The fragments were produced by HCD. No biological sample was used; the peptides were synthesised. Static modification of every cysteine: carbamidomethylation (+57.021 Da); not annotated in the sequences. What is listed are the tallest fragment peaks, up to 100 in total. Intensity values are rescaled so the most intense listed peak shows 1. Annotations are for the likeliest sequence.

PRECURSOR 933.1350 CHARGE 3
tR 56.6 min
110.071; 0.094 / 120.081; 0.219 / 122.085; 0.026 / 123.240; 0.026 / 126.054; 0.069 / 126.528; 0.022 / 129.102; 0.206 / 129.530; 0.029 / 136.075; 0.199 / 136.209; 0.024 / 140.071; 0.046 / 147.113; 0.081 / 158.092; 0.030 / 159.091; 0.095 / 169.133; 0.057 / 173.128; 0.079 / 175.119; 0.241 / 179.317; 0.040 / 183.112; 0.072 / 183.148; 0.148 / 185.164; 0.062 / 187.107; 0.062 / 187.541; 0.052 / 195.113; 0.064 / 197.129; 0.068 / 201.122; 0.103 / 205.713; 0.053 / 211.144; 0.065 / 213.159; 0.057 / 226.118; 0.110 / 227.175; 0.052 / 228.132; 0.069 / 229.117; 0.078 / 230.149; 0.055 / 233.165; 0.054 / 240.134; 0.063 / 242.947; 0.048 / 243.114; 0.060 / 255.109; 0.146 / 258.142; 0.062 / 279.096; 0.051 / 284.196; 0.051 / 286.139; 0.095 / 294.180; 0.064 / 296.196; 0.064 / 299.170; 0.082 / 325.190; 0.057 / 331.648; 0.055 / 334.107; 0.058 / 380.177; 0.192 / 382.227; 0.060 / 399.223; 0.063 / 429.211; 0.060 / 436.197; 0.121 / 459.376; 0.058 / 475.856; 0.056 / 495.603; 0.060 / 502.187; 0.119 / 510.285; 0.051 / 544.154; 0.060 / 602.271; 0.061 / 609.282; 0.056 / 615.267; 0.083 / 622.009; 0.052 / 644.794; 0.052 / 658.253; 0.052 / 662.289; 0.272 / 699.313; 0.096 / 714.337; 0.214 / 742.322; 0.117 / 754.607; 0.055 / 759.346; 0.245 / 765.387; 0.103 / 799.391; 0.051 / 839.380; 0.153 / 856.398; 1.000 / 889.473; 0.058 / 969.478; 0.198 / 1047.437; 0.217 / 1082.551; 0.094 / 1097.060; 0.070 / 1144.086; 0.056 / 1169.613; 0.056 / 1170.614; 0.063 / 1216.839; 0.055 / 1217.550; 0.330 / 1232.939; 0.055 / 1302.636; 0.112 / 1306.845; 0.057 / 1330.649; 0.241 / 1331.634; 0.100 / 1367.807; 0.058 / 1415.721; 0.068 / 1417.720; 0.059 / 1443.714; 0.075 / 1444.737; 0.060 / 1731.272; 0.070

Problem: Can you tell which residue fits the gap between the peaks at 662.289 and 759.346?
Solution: That is a gap of 97.057, so it matches proline (P) (residue mass 97.053).

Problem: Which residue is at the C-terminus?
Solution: Arginine [R].

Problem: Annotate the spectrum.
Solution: 175.119 -> y1, 436.197 -> y3, 662.289 -> y5, 331.648 -> y5(2+), 759.346 -> y6, 380.177 -> y6(2+), 856.398 -> y7, 969.478 -> y8, 1082.551 -> y9, 1169.613 -> y10, 502.187 -> b4, 615.267 -> b5, 714.337 -> b6, 1047.437 -> b9, 1217.550 -> b11, 609.282 -> b11(2+), 1330.649 -> b12, 1443.714 -> b13, 158.092 -> y1-NH3, 742.322 -> y6-NH3, 839.380 -> y7-NH3, 255.109 -> b2-NH3, 1302.636 -> a12, 1415.721 -> a13, 173.128 -> int SL-CO, 183.112 -> int SL-H2O, 183.148 -> int LP-CO, 185.164 -> int IV-CO, 187.107 -> int VS, 195.113 -> int PP, 201.122 -> int SL, 211.144 -> int LP, 213.159 -> int IV, 227.175 -> int LI, 228.132 -> int IN, 229.117 -> int DI, 284.196 -> int LGL, 286.139 -> int DLG, 299.170 -> int INA, 334.107 -> int SMD, 399.223 -> int DLGL, 1170.614 -> y10 13C

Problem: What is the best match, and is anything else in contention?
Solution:
- DRDDIVSMDLGLINASLLPPPECTR, 99%

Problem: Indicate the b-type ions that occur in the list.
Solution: b4, b5, b6, b9, b11, b12 and b13.

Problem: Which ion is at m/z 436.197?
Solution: The annotation at m/z 436.197 is y3, which stands for the last 3 residues (CTR), charge 1+.